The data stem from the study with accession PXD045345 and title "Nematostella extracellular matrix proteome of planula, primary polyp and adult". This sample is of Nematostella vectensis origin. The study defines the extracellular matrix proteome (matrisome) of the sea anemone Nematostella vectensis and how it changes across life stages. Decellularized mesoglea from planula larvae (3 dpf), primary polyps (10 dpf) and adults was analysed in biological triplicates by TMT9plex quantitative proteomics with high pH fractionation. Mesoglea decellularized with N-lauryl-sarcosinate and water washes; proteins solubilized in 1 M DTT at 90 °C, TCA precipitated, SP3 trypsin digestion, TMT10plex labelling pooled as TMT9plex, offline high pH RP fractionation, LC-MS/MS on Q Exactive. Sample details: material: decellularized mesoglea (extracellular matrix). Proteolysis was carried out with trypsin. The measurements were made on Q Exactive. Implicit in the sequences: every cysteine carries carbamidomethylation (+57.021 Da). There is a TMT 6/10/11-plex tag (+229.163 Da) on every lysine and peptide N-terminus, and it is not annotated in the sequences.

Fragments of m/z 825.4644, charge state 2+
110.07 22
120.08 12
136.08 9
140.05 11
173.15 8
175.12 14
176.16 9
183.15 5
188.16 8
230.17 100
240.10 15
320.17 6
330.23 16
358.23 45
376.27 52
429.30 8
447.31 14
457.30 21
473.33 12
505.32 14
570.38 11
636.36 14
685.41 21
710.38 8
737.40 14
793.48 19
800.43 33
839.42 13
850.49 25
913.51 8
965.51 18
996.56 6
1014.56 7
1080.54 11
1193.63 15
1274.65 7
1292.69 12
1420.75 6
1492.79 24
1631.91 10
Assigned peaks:
376.27 → y1+ +K
505.32 → y2+ +E
636.36 → y3+ +M
737.40 → y4+ +T
850.49 → y5+ +L
965.51 → y6+ +N[+0.9840]
1080.54 → y7+ +D
1193.63 → y8+ +L
1292.69 → y9+ +V
358.23 → b1+ +Q
457.30 → b2+ +V
570.38 → b3+ +L
685.41 → b4+ +D
800.43 → b5+ +N[+0.9840]
913.51 → b6+ +L
1014.56 → b7+ +T
1274.65 → b9+ +ME
996.56 → b7-H2O+
330.23 → a1+
429.30 → a2+
230.17 → whole tag
Sequence: QVLDN[+0.9840]LTMEK (99%)
Modifications: deamidation on N5; Formula: C66[13C]8H126N14[15N]2O23S; Monoisotopic mass: 1648.9112 Da; Precursor error: +1.9 ppm; Bonds covered: 9 of 9; Protein: Keratin, type I cytoskeletal 9 (KRT9, P35527); Position in protein: 262-271; Species: Homo sapiens; Neutral mass: 1648.914 Da; Residues the ladder does not order: none